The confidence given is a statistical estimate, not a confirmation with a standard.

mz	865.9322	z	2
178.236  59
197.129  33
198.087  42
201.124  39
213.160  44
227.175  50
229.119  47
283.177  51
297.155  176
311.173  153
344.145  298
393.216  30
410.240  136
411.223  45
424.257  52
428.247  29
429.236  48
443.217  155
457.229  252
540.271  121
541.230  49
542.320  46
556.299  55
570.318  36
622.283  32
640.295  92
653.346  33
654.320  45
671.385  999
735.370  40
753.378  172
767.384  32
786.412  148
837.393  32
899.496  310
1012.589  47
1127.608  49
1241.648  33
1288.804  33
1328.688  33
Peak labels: 671.385 (y6) | 786.412 (y7) | 899.496 (y8) | 1012.589 (y9) | 1127.608 (y10) | 1241.648 (y11) | 1328.688 (y12) | 201.124 (b2) | 457.229 (internal-DILD)
What it could be:
1. LSSDSNDILDPQTGLR - 99%
Mods: none; Molecular formula: C71H119N21O29; Monoisotopic mass: 1729.8483 Da; Mass error: +0.9 ppm; Bond coverage: 8 of 15; Order not shown by the fragments: L1-S2, S3-D4, P11-R16

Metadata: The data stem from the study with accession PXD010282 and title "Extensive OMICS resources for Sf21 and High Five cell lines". The study's record names Spodoptera frugiperda and Trichoplusia ni. The proteins were cleaved with trypsin. Peaks come from MaxQuant's processed lists, in which most multiply charged fragments are given as 1+.